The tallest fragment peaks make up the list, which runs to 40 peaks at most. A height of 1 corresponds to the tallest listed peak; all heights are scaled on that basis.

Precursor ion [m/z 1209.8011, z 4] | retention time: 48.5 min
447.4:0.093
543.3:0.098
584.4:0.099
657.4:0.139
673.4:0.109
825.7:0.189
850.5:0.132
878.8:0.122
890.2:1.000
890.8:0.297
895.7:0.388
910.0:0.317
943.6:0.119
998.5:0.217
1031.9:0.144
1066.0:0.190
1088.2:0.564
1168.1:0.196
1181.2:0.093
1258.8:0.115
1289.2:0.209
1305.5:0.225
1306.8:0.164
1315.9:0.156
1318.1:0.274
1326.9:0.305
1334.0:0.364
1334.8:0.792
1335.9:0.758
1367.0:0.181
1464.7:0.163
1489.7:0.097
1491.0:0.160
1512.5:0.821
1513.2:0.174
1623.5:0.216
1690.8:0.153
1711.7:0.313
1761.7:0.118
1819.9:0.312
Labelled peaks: none made
Interpretation: no confident match
Measured neutral mass: 4835.175 Da

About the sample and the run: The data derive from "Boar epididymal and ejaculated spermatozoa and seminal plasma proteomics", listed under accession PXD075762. Organism of origin: Sus scrofa domesticus. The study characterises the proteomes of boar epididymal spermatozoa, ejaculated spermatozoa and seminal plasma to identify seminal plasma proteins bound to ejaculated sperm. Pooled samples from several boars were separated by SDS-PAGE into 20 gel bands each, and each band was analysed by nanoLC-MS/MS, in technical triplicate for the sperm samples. The sample: strain: Pietrain; material: ejaculated spermatozoa; health: mature fertile; fraction: gel band 17; extract: SDS extraction, SDS-PAGE in-gel tryptic digest. Proteolysis: trypsin. Tandem mass spectra were obtained on LTQ Orbitrap Velos by means of CID fragmentation. Fragment tolerance: 0.5 m/z.